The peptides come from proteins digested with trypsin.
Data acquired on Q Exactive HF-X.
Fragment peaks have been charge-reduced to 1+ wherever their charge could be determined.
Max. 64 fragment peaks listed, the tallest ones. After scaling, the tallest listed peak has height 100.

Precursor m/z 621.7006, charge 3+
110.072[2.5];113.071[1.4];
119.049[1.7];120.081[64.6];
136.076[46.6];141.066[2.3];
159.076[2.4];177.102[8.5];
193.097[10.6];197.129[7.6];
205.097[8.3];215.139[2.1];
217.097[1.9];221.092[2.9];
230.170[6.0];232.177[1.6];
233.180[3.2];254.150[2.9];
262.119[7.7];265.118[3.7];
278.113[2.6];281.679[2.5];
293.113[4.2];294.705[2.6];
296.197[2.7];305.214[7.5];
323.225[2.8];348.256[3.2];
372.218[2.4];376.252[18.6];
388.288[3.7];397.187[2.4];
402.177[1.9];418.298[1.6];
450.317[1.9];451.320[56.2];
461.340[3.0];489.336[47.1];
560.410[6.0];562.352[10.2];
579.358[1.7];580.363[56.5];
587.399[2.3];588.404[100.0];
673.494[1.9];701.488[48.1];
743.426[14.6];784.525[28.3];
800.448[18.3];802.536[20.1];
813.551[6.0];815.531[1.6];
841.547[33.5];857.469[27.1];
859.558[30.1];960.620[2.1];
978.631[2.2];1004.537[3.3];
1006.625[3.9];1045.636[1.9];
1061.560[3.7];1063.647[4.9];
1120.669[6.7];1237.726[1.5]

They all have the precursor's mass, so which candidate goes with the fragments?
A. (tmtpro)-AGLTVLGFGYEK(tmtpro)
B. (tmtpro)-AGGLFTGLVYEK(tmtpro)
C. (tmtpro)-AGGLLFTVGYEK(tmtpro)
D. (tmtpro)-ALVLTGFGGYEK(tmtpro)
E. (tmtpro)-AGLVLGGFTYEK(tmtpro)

(tmtpro)-ALVLTGFGGYEK(tmtpro), choice D.

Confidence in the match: near certain, 99%
Annotation: 120.081 (imm. F) | 136.076 (imm. Y) | 141.066 (int TG-H2O) | 159.076 (int TG) | 177.102 (int GF-CO) | 193.097 (int GY-CO) | 197.129 (int LT-H2O) | 205.097 (int GF) | 215.139 (int LT) | 221.092 (int GY) | 262.119 (int GFG) | 265.118 (int YE-CO) | 278.113 (int GGY) | 281.679 (y2-H2O 2+) | 293.113 (int YE) | 305.214 (tag ion) | 348.256 (a1) | 372.218 (y3 2+) | 376.252 (b1) | 451.320 (y1) | 461.340 (a2) | 489.336 (b2) | 560.410 (a3) | 562.352 (y2-H2O) | 580.363 (y2) | 588.404 (b3) | 673.494 (a4) | 701.488 (b4) | 743.426 (y3) | 784.525 (b5-H2O) | 800.448 (y4) | 802.536 (b5) | 841.547 (b6-H2O) | 857.469 (y5) | 859.558 (b6) | 978.631 (a7) | 1004.537 (y6) | 1006.625 (b7) | 1045.636 (b8-H2O) | 1061.560 (y7) | 1063.647 (b8) | 1120.669 (b9)